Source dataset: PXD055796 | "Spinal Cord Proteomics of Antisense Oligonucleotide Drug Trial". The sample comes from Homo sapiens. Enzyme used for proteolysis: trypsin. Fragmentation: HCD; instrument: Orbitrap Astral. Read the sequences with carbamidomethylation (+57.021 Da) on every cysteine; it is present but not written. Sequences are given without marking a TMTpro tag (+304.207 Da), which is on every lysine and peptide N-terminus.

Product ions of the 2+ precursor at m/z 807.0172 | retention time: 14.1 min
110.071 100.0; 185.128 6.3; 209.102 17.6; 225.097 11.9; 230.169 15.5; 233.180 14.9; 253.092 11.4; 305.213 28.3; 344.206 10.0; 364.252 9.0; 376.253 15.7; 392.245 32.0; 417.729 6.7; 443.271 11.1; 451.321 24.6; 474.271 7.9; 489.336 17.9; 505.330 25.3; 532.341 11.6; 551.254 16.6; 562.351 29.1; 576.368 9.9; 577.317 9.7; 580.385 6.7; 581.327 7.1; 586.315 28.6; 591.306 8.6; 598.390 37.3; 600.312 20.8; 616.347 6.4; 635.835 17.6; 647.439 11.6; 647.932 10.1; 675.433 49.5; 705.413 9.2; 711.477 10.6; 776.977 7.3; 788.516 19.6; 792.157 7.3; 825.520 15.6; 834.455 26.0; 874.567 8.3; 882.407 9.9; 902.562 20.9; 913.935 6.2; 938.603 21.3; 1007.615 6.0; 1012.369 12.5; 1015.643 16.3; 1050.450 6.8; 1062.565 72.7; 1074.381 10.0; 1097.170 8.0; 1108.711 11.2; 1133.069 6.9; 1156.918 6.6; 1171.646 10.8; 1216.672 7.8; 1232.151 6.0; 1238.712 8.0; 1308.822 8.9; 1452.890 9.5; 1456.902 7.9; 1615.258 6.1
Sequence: SIGILNIFK (99%)
Molecular formula: C64[13C]14H131N13[15N]4O18
Monoisotopic mass: 1612.0209 Da
Precursor error: -0.7 ppm
Backbone bonds with an ion: 8 of 8
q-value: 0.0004
Protein: Maestro heat-like repeat-containing protein family member 1 (MROH1, Q8NDA8)
Location: 718-726
Organism: Homo sapiens
Observed mass: 1612.020 Da
Identified fragments:
110.071 100.0 [n/a]; 185.128 6.3 [n/a]; 209.102 17.6 [n/a]; 225.097 11.9 [n/a]; 230.169 15.5 [n/a]; 233.180 14.9 [n/a]; 253.092 11.4 [n/a]; 305.213 28.3 [cleaved tag]; 344.206 10.0 [n/a]; 364.252 9.0 [a1]; 376.253 15.7 [n/a]; 392.245 32.0 [b1]; 417.729 6.7 [n/a]; 443.271 11.1 [n/a]; 451.321 24.6 [y1]; 474.271 7.9 [n/a]; 489.336 17.9 [n/a]; 505.330 25.3 [b2]; 532.341 11.6 [n/a]; 551.254 16.6 [n/a]; 562.351 29.1 [b3]; 576.368 9.9 [n/a]; 577.317 9.7 [n/a]; 580.385 6.7 [n/a]; 581.327 7.1 [n/a]; 586.315 28.6 [n/a]; 591.306 8.6 [n/a]; 598.390 37.3 [y2]; 600.312 20.8 [n/a]; 616.347 6.4 [n/a]; 635.835 17.6 [n/a]; 647.439 11.6 [a4]; 647.932 10.1 [n/a]; 675.433 49.5 [b4]; 705.413 9.2 [n/a]; 711.477 10.6 [y3]; 776.977 7.3 [n/a]; 788.516 19.6 [b5]; 792.157 7.3 [n/a]; 825.520 15.6 [y4]; 834.455 26.0 [n/a]; 874.567 8.3 [a6]; 882.407 9.9 [n/a]; 902.562 20.9 [b6]; 913.935 6.2 [n/a]; 938.603 21.3 [y5]; 1007.615 6.0 [n/a]; 1012.369 12.5 [n/a]; 1015.643 16.3 [b7]; 1050.450 6.8 [n/a]; 1062.565 72.7 [n/a]; 1074.381 10.0 [n/a]; 1097.170 8.0 [n/a]; 1108.711 11.2 [y7]; 1133.069 6.9 [n/a]; 1156.918 6.6 [n/a]; 1171.646 10.8 [n/a]; 1216.672 7.8 [n/a]; 1232.151 6.0 [n/a]; 1238.712 8.0 [n/a]; 1308.822 8.9 [n/a]; 1452.890 9.5 [n/a]; 1456.902 7.9 [n/a]; 1615.258 6.1 [n/a]